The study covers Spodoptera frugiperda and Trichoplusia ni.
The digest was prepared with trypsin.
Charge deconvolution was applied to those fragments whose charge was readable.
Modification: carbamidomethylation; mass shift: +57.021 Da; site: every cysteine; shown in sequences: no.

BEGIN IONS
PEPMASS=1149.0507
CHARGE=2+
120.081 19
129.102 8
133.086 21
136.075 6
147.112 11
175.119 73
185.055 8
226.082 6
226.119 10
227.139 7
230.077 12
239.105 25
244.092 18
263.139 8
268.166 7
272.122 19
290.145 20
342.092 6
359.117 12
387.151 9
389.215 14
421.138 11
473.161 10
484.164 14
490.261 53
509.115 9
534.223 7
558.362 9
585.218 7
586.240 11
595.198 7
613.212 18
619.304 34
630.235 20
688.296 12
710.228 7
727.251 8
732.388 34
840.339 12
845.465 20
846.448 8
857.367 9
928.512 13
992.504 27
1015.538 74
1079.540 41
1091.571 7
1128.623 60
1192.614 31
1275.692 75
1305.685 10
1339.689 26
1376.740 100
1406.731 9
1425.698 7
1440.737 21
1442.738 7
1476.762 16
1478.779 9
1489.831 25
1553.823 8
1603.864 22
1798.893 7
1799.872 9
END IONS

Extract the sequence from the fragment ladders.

The precursor, m/z 1149.0507 with charge state 2+, has neutral mass 2296.087 Da.

y ladder, read from the C-terminal end, beginning with water plus a proton (19.018):
y1 175.119: +156.101 = R
y2 290.145: +115.026 = D
y3 389.215: +99.070 = V
y4 490.261: +101.046 = T
y5 619.304: +129.043 = E
y6 732.388: +113.084 = L/I
y7 845.465: +113.077 = L/I
y8 992.504: +147.039 = M(+15.99)
y9 1079.540: +87.036 = S
y10 1192.614: +113.074 = L/I
y11 1339.689: +147.075 = F
y12 1440.737: +101.048 = T
y13 1553.823: +113.086 = L/I
The whole peptide (MH+) lies 743.27 above the last y ion, matching a stretch of undetermined residues

Here is the b series, read from the N-terminus and starting from a proton (1.007):
b? 272.122: +271.115 = perhaps D + R (order unknown)
b? 387.151: +115.029 = D
b? 630.235: +243.084 = perhaps D + Q, or E + N, or G + W (order unknown)
b? 857.367: +227.132 = perhaps A + R, or L/I + N, or Q + V (order unknown)

The complement of y 1553.823 lies 114.04 from b 630.235: N

Together the steps give [gap 271.115]D[gap 243.084]NLTFLSM(+15.99)LLETVDR, with each open stretch written as its mass. Each L may be isoleucine.

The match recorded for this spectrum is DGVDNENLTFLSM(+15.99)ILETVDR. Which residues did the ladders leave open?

- DGV: calculated 271.117, observed 271.115
- NE: calculated 243.086, observed 243.084
The peptide's calculated mass is 2296.089 Da.

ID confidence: secure, 99%
Fragment annotation:
y1: 175.119
y2: 290.145
y3: 389.215
y4: 490.261
y5: 619.304
y6: 732.388
y7: 845.465
y8: 992.504
y9: 1079.540
y10: 1192.614
y11: 1339.689
y12: 1440.737
y13: 1553.823
b3: 272.122
b4: 387.151
b6: 630.235
b8: 857.367
y8-CH4SO: 928.512
y9-CH4SO: 1015.538
y10-CH4SO: 1128.623
y11-CH4SO: 1275.692
y12-CH4SO: 1376.740
y13-CH4SO: 1489.831
y14-CH4SO: 1603.864
b5-NH3: 484.164
b6-NH3: 613.212
b7-NH3: 727.251
b8-NH3: 840.339
internal NE-H2O: 226.082
internal DN: 230.077
internal NE: 244.092
internal DNE: 359.117
internal DNEN: 473.161
imm(F): 120.081